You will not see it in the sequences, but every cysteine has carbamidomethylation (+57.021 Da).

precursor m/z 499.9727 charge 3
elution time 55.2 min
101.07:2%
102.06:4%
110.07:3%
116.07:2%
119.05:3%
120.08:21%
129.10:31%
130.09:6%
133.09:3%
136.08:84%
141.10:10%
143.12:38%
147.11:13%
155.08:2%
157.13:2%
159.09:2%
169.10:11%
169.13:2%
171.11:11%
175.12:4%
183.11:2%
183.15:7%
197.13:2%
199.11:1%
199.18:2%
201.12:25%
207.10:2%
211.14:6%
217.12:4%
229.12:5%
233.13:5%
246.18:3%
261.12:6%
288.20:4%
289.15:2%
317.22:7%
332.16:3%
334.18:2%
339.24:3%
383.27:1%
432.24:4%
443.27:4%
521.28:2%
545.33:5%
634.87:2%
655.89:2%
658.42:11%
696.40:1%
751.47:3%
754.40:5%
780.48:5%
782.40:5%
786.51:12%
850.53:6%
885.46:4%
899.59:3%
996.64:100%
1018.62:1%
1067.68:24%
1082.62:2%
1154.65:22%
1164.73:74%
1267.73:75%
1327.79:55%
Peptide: GLYPAPLKIIDAVK
Estimated confidence: very strong
Molecular formula: C72H120N16O18
Calculated mass: 1496.8967 Da
Mass error: -0.3 ppm
Matched intensity: 74%
Backbone bonds with an ion: 12 of 13
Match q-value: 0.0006
Source protein: Trifunctional enzyme subunit alpha, mitochondrial (Hadha, Q8BMS1)
Taxon: Mus musculus
Order not fixed by the main ion series: G1-L2
Fragment matches:
147.11  y1
246.18  y2
317.22  y3
432.24  y4
545.33  y5
658.42  y6
786.51  y7
899.59  y8
996.64  y9
1067.68  y10
1164.73  y11
1327.79  y12
443.27  y12 3+
171.11  b2
334.18  b3
129.10  y1-H2O
130.09  y1-NH3
655.89  y12-NH3 2+
143.12  a2
141.10  int(PA-CO)
169.10  int(PA)
183.15  int(PL-CO)
201.12  int(ID-CO)
211.14  int(PL)
229.12  int(ID)
233.13  int(YP-CO)
261.12  int(YP)
332.16  int(YPA)
339.24  int(PLK)
136.08  imm(Y)

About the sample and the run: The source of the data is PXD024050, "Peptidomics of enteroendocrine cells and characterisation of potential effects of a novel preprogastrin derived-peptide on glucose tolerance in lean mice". The analysed material came from Mus musculus. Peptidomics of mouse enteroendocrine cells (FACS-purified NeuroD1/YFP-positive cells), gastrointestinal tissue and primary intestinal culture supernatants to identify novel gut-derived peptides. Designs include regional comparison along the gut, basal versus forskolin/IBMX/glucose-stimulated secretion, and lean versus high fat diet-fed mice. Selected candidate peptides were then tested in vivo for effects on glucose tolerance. Digestion of the proteins employed trypsin. Instrument | Q Exactive.